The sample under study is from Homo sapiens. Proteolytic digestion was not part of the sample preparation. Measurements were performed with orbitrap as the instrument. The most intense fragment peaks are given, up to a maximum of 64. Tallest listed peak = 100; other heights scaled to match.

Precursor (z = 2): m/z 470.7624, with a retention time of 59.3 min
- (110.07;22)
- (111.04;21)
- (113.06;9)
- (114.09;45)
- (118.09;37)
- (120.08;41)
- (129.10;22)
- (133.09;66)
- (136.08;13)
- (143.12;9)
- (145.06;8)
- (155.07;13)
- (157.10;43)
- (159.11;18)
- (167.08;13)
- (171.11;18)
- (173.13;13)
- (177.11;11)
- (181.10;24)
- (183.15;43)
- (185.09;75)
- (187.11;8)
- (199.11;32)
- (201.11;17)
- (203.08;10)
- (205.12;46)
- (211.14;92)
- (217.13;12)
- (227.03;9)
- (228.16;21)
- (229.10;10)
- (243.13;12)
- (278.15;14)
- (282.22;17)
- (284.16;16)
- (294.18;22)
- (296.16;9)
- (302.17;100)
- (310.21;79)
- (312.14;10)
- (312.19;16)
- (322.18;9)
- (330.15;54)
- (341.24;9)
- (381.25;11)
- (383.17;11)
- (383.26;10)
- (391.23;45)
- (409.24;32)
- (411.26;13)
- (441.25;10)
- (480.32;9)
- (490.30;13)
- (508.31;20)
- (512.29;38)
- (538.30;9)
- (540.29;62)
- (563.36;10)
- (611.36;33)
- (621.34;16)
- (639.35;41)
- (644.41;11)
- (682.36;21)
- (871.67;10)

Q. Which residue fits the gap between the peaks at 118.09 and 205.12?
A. Observed 87.03, residue mass 87.03, matched to serine (S).

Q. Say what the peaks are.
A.
| m/z | ion |
|---|---|
| 118.09 | y(1) |
| 187.11 | y(2)-H2O |
| 201.11 | a(2) |
| 205.12 | y(2) |
| 229.10 | b(2) |
| 278.15 | internal-PTP-H2O |
| 284.16 | y(3)-H2O |
| 294.18 | internal-TPL-H2O |
| 296.16 | internal-PTP |
| 302.17 | y(3) |
| 310.21 | internal-PLV |
| 312.14 | b(3)-H2O |
| 312.19 | internal-TPL |
| 330.15 | b(3) |
| 409.24 | internal-PTPL |
| 411.26 | internal-TPLV |
| 508.31 | internal-PTPLV |
| 512.29 | a(5) |
| 540.29 | b(5) |
| 611.36 | a(6) |
| 621.34 | b(6)-H2O |
| 639.35 | b(6) |

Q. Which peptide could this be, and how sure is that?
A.
1. MPTPLVPSV, probability 0.99